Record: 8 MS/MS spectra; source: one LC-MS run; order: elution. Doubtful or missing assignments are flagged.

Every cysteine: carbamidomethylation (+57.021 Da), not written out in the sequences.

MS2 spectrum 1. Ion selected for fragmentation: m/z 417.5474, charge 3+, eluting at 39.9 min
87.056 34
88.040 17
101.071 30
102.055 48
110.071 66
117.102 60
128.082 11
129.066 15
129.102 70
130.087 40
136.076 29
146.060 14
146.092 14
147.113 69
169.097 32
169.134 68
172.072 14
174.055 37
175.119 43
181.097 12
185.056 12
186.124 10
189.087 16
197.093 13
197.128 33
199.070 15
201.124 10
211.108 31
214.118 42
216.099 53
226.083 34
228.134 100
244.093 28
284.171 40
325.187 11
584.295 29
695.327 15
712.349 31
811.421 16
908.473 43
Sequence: VNEPVQNWHK, probability 99%
Molecular formula: C56H83N17O16; Taxon: Taeniopygia guttata; Precursor neutral mass: 1249.620 Da; Residues the ladder does not order: V1-N2, N7-W8
Annotation: immonium N at 87.056; immonium Q at 101.071; immonium E at 102.055; immonium H at 110.071; y1-H2O at 129.102; y1-NH3 at 130.087; y1 at 147.113; a2 at 186.124; b2-NH3 at 197.093; b2 at 214.118; y2 at 284.171; internal PVQ at 325.187; y4 at 584.295; y5-NH3 at 695.327; y5 at 712.349; y6 at 811.421; y7 at 908.473

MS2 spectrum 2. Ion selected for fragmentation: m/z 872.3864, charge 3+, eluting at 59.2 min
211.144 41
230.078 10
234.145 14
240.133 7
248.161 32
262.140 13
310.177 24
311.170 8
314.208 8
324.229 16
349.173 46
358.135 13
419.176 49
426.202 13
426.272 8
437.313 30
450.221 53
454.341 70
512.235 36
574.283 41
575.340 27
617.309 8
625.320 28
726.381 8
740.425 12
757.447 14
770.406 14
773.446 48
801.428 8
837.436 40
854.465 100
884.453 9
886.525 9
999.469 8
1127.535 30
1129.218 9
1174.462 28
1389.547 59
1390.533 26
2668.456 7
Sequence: KQESTPVNDQVSQCCNDLYSDK, probability 99%
Molecular formula: C105H167N31O43S2; Precursor neutral mass: 2614.137 Da; Residues the ladder does not order: K1-T5, P6-V7, S12-Q13, C14-D17, D21-K22
Annotation: b2-NH3 at 240.133; y2 at 262.140; internal PVN at 311.170; y3 at 349.173; internal NDQ at 358.135; internal PVND at 426.202; y4 at 512.235; b5 at 574.283; y5 at 625.320; b7 at 770.406; b8 at 884.453; b9 at 999.469; b10 at 1127.535; y9 at 1174.462; y11 at 1389.547

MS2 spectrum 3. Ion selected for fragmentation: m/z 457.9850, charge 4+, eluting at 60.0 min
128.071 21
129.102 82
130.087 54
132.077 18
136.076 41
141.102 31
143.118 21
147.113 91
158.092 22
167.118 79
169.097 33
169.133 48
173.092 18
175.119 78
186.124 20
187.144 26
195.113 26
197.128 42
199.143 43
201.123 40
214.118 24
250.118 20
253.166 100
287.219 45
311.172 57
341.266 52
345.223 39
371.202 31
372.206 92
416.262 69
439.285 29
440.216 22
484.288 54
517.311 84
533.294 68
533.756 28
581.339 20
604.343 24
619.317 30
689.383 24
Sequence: RPAAHPAYSDM[Oxidation]VTAAVR, probability 90%
Molecular formula: C78H125N25O24S; Taxon: Taeniopygia guttata; Precursor neutral mass: 1827.911 Da; Residues the ladder does not order: R1-H5, P6-D10, M11-V12, A15-V16
Annotation: immonium Y at 136.076; y1-NH3 at 158.092; y1 at 175.119; y3 at 345.223; y4 at 416.262; y5 at 517.311; b5 at 533.294; b10²⁺ at 533.756

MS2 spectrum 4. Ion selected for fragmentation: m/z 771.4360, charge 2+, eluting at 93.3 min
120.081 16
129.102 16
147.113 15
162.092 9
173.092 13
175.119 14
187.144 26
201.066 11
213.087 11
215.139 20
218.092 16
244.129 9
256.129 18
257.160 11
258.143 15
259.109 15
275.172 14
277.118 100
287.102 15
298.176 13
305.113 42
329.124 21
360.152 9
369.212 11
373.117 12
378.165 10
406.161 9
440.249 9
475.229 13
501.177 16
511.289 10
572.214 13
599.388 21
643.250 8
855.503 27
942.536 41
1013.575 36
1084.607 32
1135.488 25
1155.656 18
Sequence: TLTAAAASGAQPLLTR, probability 99%
Molecular formula: C66H116N20O22; Taxon: Taeniopygia guttata; Precursor neutral mass: 1540.857 Da; Residues the ladder does not order: T1-L2, T3-A4, G9-Q11, P12-T15
Annotation: y1 at 175.119; a2 at 187.144; b2 at 215.139; internal TAA at 244.129; b3-H2O at 298.176; b4-H2O at 369.212; b5-H2O at 440.249; b6-H2O at 511.289; y5 at 599.388; y8 at 855.503; y9 at 942.536; y10 at 1013.575; y11 at 1084.607; y12 at 1155.656

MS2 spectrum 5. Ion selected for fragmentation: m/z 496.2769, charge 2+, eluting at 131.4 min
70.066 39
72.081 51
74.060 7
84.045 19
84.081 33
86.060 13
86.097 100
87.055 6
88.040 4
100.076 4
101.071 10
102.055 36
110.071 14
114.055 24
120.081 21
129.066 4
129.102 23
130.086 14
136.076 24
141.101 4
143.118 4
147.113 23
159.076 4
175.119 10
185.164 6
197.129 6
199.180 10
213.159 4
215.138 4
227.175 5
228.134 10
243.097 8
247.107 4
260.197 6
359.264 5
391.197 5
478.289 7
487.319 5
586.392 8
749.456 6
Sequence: [Acetyl]-AEYVQVLK, probability 99%
Molecular formula: C46H74N10O14; Precursor neutral mass: 990.539 Da; Residues the ladder does not order: none
Annotation: immonium V at 72.081; immonium E-H2O at 84.045; immonium K-NH3 at 84.081; a1 at 86.060; immonium L/I at 86.097; immonium Q at 101.071; immonium E at 102.055; b1 at 114.055; y1-H2O at 129.102; y1-NH3 at 130.086; immonium Y at 136.076; y1 at 147.113; internal VL-CO at 185.164; internal VL at 213.159; internal VQ at 228.134; b2 at 243.097; y2 at 260.197; y3 at 359.264; internal YVQ at 391.197; y4 at 487.319; y5 at 586.392; y6 at 749.456

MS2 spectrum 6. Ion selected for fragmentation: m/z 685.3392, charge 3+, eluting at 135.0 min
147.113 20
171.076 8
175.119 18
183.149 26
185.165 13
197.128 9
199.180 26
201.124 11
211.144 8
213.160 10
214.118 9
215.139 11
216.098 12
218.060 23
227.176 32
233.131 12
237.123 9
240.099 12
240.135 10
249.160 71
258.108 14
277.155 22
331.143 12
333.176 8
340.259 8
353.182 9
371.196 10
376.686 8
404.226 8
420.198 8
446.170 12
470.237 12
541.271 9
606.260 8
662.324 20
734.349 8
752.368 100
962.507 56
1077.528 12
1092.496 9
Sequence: YLEQLGCLDPLPNAHGEK, probability 90%
Molecular formula: C90H140N24O29S; Precursor neutral mass: 2052.996 Da; Residues the ladder does not order: Y1-L2, E3-L8, P10-L11, P12-N13, G16-E17
Annotation: y1 at 147.113; internal PL-CO at 183.149; internal PL at 211.144; internal GC at 218.060; internal EQ-H2O at 240.099; a2 at 249.160; internal EQ at 258.108; b2 at 277.155; internal LGC at 331.143; y3 at 333.176; y7²⁺ at 376.686; internal PNAH at 420.198; internal GCLD at 446.170; y4 at 470.237; y5 at 541.271; internal PNAHGE at 606.260; y7-H2O at 734.349; y7 at 752.368; y9 at 962.507; y10 at 1077.528; b9 at 1092.496

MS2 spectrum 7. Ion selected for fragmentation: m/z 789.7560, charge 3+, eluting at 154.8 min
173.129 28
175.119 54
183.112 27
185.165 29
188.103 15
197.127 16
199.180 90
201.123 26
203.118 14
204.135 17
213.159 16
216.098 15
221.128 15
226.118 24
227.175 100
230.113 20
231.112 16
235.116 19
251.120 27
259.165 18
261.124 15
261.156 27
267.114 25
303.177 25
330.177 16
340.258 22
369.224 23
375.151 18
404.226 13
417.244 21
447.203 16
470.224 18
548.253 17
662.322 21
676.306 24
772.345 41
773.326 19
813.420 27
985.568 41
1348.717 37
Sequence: ISADTIFVTAPHEPTSGIIGVNK, probability 60%; something else, probability 40%
Precursor neutral mass: 2366.246 Da
Annotation: a2 at 173.129; b2-H2O at 183.112; b2 at 201.123; y2 at 261.156; internal SADT at 375.151; y4 at 417.244; b5-H2O at 470.224; y10 at 985.568; y13 at 1348.717

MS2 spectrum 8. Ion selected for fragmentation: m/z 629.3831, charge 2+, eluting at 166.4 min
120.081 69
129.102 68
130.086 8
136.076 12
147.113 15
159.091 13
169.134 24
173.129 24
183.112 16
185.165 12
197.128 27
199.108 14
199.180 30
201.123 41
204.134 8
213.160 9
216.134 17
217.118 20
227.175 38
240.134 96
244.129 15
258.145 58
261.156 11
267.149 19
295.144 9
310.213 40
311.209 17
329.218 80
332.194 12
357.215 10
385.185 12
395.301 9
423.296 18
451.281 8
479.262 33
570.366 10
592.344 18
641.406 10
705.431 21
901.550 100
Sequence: LSGVPVLIFANK, probability 99%
Molecular formula: C60H100N14O15; Taxon: Taeniopygia guttata; Precursor neutral mass: 1256.752 Da; Residues the ladder does not order: L1-S2, P5-V6
Annotation: immonium F at 120.081; y1-H2O at 129.102; y1-NH3 at 130.086; y1 at 147.113; internal VP-CO at 169.134; a2 at 173.129; b2-H2O at 183.112; internal VL-CO at 185.165; internal VP at 197.128; internal LI-CO at 199.180; b2 at 201.123; internal VL at 213.160; internal LI at 227.175; b3-H2O at 240.134; y2-NH3 at 244.129; b3 at 258.145; y2 at 261.156; internal PVL at 310.213; a4 at 329.218; y3 at 332.194; b4 at 357.215; internal PVLI at 423.296; y8²⁺ at 451.281; y4 at 479.262; internal PVLIF at 570.366; y5 at 592.344; internal PVLIFA at 641.406; y6 at 705.431; y8 at 901.550

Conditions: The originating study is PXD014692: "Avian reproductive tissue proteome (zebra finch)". Organism: Taeniopygia guttata. Sample details: run type: fraction series; extract: RIPA buffer protein extract, SDS-PAGE in-gel tryptic digest. Digestion: trypsin. Measured on Q Exactive (HCD).